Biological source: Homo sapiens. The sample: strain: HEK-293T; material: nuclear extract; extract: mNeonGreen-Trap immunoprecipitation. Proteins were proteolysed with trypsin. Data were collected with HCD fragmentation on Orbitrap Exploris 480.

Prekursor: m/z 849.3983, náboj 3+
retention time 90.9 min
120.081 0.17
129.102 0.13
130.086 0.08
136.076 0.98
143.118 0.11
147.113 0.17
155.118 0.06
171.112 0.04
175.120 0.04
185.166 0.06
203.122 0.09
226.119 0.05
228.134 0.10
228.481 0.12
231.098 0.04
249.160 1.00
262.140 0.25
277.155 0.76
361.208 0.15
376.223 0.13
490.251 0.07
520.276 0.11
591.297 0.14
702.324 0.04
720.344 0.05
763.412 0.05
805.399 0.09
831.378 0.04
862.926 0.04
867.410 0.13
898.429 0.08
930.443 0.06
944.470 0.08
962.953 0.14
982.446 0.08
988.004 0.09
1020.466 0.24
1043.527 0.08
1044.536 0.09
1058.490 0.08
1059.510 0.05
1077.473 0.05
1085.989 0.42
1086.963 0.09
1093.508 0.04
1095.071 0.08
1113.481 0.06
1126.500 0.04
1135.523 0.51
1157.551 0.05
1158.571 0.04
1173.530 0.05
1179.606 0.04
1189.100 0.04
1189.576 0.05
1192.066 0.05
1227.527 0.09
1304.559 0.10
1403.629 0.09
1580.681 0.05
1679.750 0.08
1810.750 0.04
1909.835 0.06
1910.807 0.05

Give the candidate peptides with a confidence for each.
YLVMDEADRILNMDFETEVDK (secure)

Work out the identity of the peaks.
147.113 (y1) | 262.140 (y2) | 361.208 (y3) | 490.251 (y4) | 591.297 (y5) | 720.344 (y6) | 867.410 (y7) | 982.446 (y8) | 1113.481 (y9) | 1227.527 (y10) | 805.399 (y13++) | 898.429 (y15++) | 962.953 (y16++) | 1020.466 (y17++) | 1085.989 (y18++) | 1135.523 (y19++) | 1192.066 (y20++) | 277.155 (b2) | 376.223 (b3) | 1093.508 (b9) | 129.102 (y1-H2O) | 130.086 (y1-NH3) | 702.324 (y6-H2O) | 1077.473 (y18-NH3++) | 831.378 (b14-H2O++) | 249.160 (a2) | 228.134 (int LN) | 231.098 (int ET) | 120.081 (imm. F) | 136.076 (imm. Y)

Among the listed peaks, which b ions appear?
b2, b3 and b9.

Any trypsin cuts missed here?
The missed-cleavage count is 1, with no cut after R9.

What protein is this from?
Probable ATP-dependent RNA helicase DDX47 (DDX47, Q9H0S4), residues 170 to 190.